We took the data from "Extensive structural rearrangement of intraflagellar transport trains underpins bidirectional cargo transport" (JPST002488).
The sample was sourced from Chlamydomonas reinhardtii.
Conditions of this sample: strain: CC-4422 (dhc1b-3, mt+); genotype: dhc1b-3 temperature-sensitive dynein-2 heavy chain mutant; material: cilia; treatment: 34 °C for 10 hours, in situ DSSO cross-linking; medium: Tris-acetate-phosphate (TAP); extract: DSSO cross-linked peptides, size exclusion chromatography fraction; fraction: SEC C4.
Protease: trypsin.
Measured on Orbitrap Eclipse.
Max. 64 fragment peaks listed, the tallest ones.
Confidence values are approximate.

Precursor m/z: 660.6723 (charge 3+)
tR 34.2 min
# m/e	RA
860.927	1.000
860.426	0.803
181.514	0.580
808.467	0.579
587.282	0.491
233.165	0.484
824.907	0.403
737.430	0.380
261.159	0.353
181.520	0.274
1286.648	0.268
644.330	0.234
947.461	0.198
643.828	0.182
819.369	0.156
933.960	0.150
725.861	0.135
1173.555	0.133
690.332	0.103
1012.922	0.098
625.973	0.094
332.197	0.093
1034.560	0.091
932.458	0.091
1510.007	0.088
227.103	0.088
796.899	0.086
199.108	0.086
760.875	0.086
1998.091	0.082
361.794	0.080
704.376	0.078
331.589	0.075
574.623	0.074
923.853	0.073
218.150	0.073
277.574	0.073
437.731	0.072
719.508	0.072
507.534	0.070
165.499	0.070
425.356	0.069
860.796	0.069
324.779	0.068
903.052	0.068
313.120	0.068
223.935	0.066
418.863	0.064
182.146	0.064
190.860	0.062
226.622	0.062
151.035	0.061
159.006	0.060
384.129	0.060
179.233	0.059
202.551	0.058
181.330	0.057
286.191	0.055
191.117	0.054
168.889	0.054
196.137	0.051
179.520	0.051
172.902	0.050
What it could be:
* LFAGAAYPEKLESYQHR, probability 0.99
Modified residues: none; Calculated monoisotopic mass: 1978.9901 Da; Mass error: +2.5 ppm; Bonds covered: 8 of 16; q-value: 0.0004; Source protein: Radial spoke head protein 9 homolog (RSP9, Q27YU5); Protein positions: 185-201
Peak identities:
mz,ion
233.165,a2
261.159,b2
332.197,b3
643.828,y10^2
644.330,y10^2+i
690.332,y5
760.875,y12^2
819.369,y6
824.907,y14^2
860.426,y15^2
860.927,y15^2+i
932.458,y7
933.960,y16^2
1286.648,y10